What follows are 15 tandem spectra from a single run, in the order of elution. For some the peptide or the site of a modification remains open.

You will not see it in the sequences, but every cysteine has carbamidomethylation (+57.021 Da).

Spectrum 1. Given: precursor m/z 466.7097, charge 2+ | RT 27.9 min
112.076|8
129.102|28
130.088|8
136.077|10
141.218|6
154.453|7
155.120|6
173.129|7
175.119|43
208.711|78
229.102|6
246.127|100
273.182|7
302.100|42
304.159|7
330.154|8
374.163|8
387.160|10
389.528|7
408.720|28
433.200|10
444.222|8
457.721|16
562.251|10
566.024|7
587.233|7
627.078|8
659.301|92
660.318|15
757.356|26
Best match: CIPEEER (0.99)
Formula: C37H61N11O15S
Theoretical neutral mass: 931.4069 Da
Protein match: DNA polymerase III subunit delta (BSQ49_07285, A0A3S6QUS4)
Species: Liquorilactobacillus hordei
Stretches of unproven order: C1-I2
Fragment assignments:
y1	175.119
a2	246.127
y2	304.159
y5^2	330.154
y3	433.200
y4	562.251
y5	659.301

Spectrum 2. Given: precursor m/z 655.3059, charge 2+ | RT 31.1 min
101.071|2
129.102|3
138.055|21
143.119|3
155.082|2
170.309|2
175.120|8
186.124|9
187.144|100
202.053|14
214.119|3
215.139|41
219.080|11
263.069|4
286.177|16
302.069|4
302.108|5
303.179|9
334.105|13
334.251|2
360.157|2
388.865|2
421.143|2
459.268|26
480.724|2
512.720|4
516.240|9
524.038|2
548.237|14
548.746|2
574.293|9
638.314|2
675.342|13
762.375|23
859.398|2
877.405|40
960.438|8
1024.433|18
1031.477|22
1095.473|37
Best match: TIAM[Oxidation]DSTDGVQR (0.99)
Formula: C51H88N16O22S
Theoretical neutral mass: 1308.5980 Da
Protein match: ATP synthase subunit beta (atpD, A0A3S6QPJ3)
Species: Liquorilactobacillus hordei
Stretches of unproven order: T1-I2, G9-V10
Fragment assignments:
Imm-Q	101.071
y1	175.120
a2	187.144
b2	215.139
int(AM[Oxidation])	219.080
int(M[Oxidation]D)	263.069
b3	286.177
y2	303.179
int(AM[Oxidation]D)	334.105
y4	459.268
y9-CH4SO^2	480.724
y9^2	512.720
b5	548.237
y5	574.293
y6	675.342
y7	762.375
y8-H2O	859.398
y8	877.405
y9-CH4SO	960.438
y9	1024.433
y10-CH4SO	1031.477
y10	1095.473

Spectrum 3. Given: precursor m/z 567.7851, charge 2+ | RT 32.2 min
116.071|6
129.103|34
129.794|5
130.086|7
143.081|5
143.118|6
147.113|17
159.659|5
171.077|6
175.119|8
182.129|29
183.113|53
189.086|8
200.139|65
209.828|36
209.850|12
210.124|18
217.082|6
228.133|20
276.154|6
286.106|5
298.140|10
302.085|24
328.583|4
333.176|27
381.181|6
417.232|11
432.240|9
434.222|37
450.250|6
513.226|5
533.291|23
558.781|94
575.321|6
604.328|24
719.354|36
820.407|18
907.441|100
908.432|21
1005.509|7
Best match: QVSTDAVTGEK (0.99)
Formula: C46H79N13O20
Theoretical neutral mass: 1133.5564 Da
Stretches of unproven order: Q1-V2
Fragment assignments:
y1-H2O	129.103
y1-NH3	130.086
y1	147.113
int(ST-H2O)	171.077
int(ST)	189.086
a2	200.139
b2-H2O	210.124
int(TD)	217.082
b2	228.133
y2	276.154
b3-NH3	298.140
y3	333.176
y4	434.222
b5-H2O	513.226
y5	533.291
parent-H2O^2	558.781
y6	604.328
y7	719.354
y8	820.407
y9	907.441

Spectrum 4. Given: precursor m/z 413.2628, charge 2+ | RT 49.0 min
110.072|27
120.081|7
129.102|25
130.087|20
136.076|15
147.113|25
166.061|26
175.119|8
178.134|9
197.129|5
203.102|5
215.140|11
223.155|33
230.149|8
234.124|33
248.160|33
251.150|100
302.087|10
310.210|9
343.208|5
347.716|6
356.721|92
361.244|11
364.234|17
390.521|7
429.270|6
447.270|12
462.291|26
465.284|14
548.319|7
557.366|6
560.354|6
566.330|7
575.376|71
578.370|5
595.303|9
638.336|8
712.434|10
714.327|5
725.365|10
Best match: LHITLTK (0.99)
Formula: C38H68N10O10
Theoretical neutral mass: 824.5120 Da
Protein match: 3-hydroxyacyl-[acyl-carrier-protein] dehydratase FabZ (fabZ, A0A3S6QN14)
Species: Liquorilactobacillus hordei
Stretches of unproven order: none
Fragment assignments:
Imm-H	110.072
y1-H2O	129.102
y1-NH3	130.087
y1	147.113
int(IT-H2O)	197.129
int(IT)	215.140
a2	223.155
y2-H2O	230.149
y2	248.160
b2	251.150
y6-H2O^2	347.716
y6^2	356.721
y3	361.244
b3	364.234
int(ITLT)	429.270
b4-H2O	447.270
y4	462.291
b4	465.284
y5-H2O	557.366
b5-H2O	560.354
y5	575.376
b5	578.370
y6	712.434

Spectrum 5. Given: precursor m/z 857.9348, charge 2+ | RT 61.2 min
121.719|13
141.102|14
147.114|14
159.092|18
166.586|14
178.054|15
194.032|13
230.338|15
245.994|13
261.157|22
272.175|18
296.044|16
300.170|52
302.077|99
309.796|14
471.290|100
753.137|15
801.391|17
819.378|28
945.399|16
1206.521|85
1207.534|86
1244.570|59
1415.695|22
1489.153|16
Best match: LWGSEEEVKADPINK (0.90)
Formula: C76H119N19O26
Theoretical neutral mass: 1713.8574 Da
Protein match: Arginine--tRNA ligase (argS, A0A3S6QN44)
Species: Liquorilactobacillus hordei
Stretches of unproven order: G3-D11, P12-I13
Fragment assignments:
y1	147.114
Imm-W	159.092
y2	261.157
a2	272.175
b2	300.170
y4	471.290
y14^2	801.391
b11	1244.570
y13	1415.695

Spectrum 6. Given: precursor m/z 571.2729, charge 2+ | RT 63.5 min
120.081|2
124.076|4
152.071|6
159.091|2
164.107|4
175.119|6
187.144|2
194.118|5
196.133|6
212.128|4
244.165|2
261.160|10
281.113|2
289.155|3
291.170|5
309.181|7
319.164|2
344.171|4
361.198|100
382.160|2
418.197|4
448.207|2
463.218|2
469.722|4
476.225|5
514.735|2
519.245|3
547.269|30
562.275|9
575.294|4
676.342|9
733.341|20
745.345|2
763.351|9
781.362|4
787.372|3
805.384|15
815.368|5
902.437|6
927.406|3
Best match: LTFEEDYPK (0.75); or another sequence or form (0.25)
Fragment assignments:
Imm-F	120.081
a2	187.144
y2	244.165
y6-NH3^2	382.160
y8^2	514.735
parent-H2O^2	562.275
y7	927.406

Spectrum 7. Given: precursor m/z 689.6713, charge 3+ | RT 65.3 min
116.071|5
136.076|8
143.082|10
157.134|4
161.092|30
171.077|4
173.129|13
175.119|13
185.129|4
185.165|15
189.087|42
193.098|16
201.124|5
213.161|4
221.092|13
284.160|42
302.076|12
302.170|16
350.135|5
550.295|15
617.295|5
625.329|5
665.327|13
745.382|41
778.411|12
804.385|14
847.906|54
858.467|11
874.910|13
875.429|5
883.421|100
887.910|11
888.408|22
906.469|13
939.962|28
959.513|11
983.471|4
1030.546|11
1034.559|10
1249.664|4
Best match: TSIASNDESQKQIDEFVR (0.99)
Formula: C86H139N25O34
Theoretical neutral mass: 2065.9916 Da
Protein match: Glucose-6-phosphate 1-dehydrogenase (zwf, A0A3S6QX85)
Species: Liquorilactobacillus hordei
Stretches of unproven order: N6-E8, S9-Q10, E15-V17
Fragment assignments:
int(IA-CO)	157.134
a2	161.092
b2-H2O	171.077
int(SI-CO)	173.129
y1	175.119
int(IA)	185.129
b2	189.087
int(SI)	201.124
b3-H2O	284.160
b3	302.170
y4	550.295
y10^2	625.329
y5	665.327
y6	778.411
y13^2	804.385
y14^2	847.906
y15-NH3^2	874.910
y15^2	883.421
b16-H2O^2	888.408
y7	906.469
y16^2	939.962
y17^2	983.471
y8	1034.559
y10	1249.664

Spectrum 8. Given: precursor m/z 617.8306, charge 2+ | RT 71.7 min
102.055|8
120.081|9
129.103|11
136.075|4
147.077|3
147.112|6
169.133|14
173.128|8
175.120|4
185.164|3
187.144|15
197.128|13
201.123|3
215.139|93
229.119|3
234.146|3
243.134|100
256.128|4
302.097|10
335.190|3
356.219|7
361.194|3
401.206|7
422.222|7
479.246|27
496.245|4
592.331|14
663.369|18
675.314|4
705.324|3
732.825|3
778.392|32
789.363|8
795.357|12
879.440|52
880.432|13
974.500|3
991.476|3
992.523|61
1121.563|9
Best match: LELTDALGSTSK (0.99)
Formula: C52H91N13O21
Theoretical neutral mass: 1233.6452 Da
Stretches of unproven order: none
Fragment assignments:
Imm-E	102.055
y1-H2O	129.103
y1	147.112
a2	215.139
y2	234.146
b2	243.134
y3	335.190
b3	356.219
y4	422.222
y5	479.246
y6	592.331
y7	663.369
y8	778.392
y9	879.440
y10-H2O	974.500
y10	992.523
y11	1121.563

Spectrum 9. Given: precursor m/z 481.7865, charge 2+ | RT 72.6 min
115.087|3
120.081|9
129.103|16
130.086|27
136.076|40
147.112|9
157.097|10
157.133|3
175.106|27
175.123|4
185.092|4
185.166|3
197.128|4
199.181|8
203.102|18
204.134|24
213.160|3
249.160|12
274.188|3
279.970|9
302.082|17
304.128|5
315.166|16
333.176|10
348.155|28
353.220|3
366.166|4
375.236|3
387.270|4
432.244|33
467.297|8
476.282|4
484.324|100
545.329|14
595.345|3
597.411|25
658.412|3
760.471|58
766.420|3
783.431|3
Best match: TTYIPLVR (0.99)
Formula: C45H75N11O12
Theoretical neutral mass: 961.5597 Da
Protein match: YdbS-like PH domain-containing protein (BSQ49_00530, A0A3Q8CL12)
Species: Liquorilactobacillus hordei
Stretches of unproven order: V7-R8
Fragment assignments:
Imm-Y	136.076
a2	175.106
b2-H2O	185.092
int(LV-CO)	185.166
b2	203.102
int(LV)	213.160
y2	274.188
b3-H2O	348.155
b3	366.166
y3	387.270
y4-NH3	467.297
y4	484.324
y5	597.411
y6	760.471

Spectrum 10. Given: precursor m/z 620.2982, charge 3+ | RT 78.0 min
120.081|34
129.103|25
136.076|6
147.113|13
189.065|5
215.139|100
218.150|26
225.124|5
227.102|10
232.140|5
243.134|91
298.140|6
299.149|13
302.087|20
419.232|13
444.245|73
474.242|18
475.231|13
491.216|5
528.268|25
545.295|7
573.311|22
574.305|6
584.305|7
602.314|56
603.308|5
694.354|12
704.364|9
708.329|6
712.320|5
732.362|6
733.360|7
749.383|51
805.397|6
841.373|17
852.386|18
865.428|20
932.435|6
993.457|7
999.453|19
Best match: DGTKYFEISNMVQNGR (0.90)
Formula: C79H123N23O27S
Theoretical neutral mass: 1857.8679 Da
Protein match: Uncharacterized protein (BSQ49_08585, A0A3S6QQB6)
Species: Liquorilactobacillus hordei
Stretches of unproven order: D1-E7, I8-M11, Q13-N14, G15-R16
Fragment assignments:
Imm-F	120.081
Imm-Y	136.076
y2	232.140
y4	474.242
y5	573.311
b7	841.373

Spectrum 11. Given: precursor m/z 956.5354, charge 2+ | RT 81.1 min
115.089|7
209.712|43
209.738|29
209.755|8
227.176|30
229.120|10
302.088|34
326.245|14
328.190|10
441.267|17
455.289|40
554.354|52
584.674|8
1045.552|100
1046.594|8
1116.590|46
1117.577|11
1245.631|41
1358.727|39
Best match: LIVEVLEAPENSETLKK (0.90)
Formula: C85H146N20O29
Theoretical neutral mass: 1911.0565 Da
Protein match: Serine hydroxymethyltransferase (glyA, A0A3Q8CTA1)
Species: Liquorilactobacillus hordei
Stretches of unproven order: P9-K17
Fragment assignments:
b2	227.176
int(VE)	229.120
b3	326.245
int(VEV)	328.190
b4	455.289
b5	554.354
y9	1045.552
y10	1116.590
y11	1245.631
y12	1358.727

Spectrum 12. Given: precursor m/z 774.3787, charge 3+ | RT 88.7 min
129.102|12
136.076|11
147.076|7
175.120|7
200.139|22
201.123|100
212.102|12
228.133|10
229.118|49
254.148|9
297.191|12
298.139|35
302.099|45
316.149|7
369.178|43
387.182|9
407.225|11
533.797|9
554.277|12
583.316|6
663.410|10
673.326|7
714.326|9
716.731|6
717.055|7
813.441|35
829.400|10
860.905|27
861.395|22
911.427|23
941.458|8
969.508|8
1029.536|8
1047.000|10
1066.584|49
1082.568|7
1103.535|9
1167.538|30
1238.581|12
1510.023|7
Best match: DLSALTPTFHAPENIYTQM[Oxidation]R (0.99)
Formula: C102H157N27O33S
Theoretical neutral mass: 2320.1158 Da
Protein match: Oligopeptidase F (BSQ49_00910, A0A3S6QM91)
Species: Liquorilactobacillus hordei
Stretches of unproven order: P7-H10, P12-E13, N14-I15, Y16-M19
Fragment assignments:
Imm-Y	136.076
y1	175.120
int(NI-CO)	200.139
a2	201.123
int(NI)	228.133
b2	229.118
b3-H2O	298.139
b3	316.149
b4-H2O	369.178
b4	387.182
b6-H2O	583.316
y5	714.326
y14^2	860.905
y15^2	911.427
y7	941.458
y18^2	1047.000
y19^2	1103.535
y9	1167.538
y10	1238.581

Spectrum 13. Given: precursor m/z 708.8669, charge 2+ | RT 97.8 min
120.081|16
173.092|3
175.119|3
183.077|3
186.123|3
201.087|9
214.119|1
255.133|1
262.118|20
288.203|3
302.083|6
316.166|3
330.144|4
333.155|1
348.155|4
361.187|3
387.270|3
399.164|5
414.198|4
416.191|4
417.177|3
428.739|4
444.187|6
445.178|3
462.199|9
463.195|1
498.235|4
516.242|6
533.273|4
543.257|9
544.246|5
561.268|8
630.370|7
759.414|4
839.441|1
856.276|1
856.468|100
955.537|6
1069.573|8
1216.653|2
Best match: EAFNVPEGWVLR (0.99)
Formula: C66H97N17O18
Theoretical neutral mass: 1415.7197 Da
Protein match: Nitroreductase (BSQ49_00535, A0A3Q8CAT6)
Species: Liquorilactobacillus hordei
Stretches of unproven order: E1-A2, G8-W9
Fragment assignments:
Imm-F	120.081
a2	173.092
y1	175.119
b2-H2O	183.077
int(NV-CO)	186.123
b2	201.087
int(NV)	214.119
int(FN)	262.118
y2	288.203
b3-H2O	330.144
int(AFN)	333.155
b3	348.155
int(FNV)	361.187
y3	387.270
y7^2	428.739
b4-H2O	444.187
b4	462.199
a5	533.273
b5-H2O	543.257
b5-NH3	544.246
b5	561.268
y5	630.370
y6	759.414
y7-NH3	839.441
y7	856.468
y8	955.537
y9	1069.573
y10	1216.653

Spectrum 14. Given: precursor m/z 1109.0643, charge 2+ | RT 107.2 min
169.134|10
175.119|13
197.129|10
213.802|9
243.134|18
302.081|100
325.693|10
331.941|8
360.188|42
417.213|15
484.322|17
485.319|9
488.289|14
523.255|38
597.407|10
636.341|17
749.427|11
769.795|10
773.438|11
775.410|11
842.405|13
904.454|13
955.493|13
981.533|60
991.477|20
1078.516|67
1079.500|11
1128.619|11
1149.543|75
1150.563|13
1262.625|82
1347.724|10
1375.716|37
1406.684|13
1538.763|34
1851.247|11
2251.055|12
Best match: YGVPVYYIIASSEASSNLQR (0.99)
Formula: C100H153N25O32
Theoretical neutral mass: 2216.1113 Da
Stretches of unproven order: Y1-P4, V5-Y6, A14-Q19
Fragment assignments:
int(VP-CO)	169.134
y1	175.119
int(VP)	197.129
int(PVY)	360.188
b4	417.213
int(PVYY)	523.255
int(PVYYI)	636.341
int(PVYYII)	749.427
y7	775.410
b7	842.405
y8	904.454
b8	955.493
y9	991.477
y10	1078.516
y11	1149.543
y12	1262.625
y13	1375.716
y14	1538.763

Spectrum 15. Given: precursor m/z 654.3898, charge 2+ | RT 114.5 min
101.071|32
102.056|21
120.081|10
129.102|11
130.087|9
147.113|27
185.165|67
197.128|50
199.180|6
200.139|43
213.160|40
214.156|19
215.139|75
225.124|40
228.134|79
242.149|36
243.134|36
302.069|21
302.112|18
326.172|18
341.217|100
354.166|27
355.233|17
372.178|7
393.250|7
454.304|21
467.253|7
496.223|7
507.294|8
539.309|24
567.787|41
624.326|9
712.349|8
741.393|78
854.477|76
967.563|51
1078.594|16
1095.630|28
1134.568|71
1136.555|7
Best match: VLQLLSFNFVK (0.99)
Formula: C64H102N14O15
Theoretical neutral mass: 1306.7649 Da
Protein match: Aminoglycoside phosphotransferase domain-containing protein (BSQ49_06875, A0A3S6QPF9)
Species: Liquorilactobacillus hordei
Stretches of unproven order: V1-L2, S6-F7, F9-V10
Fragment assignments:
Imm-Q	101.071
Imm-F	120.081
y1-H2O	129.102
y1-NH3	130.087
y1	147.113
a2	185.165
b2	213.160
int(LQ-CO)	214.156
int(LQ)	242.149
b3	341.217
int(LQL)	355.233
y3	393.250
b4	454.304
int(SFNF)	496.223
y4	507.294
y9-H2O^2	539.309
y6	741.393
y7	854.477
y8	967.563
y9-NH3	1078.594
y9	1095.630

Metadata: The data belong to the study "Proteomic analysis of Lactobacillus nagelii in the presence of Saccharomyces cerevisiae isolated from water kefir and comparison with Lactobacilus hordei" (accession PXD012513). Conditions of this sample: organism: Liquorilactobacillus hordei; strain: TMW 1.1822; material: whole culture cells; treatment: none (single culture); time: 10 hour; medium: water kefir medium. The enzyme used for digestion was trypsin. Spectra were acquired by HCD fragmentation; the instrument was Q Exactive HF.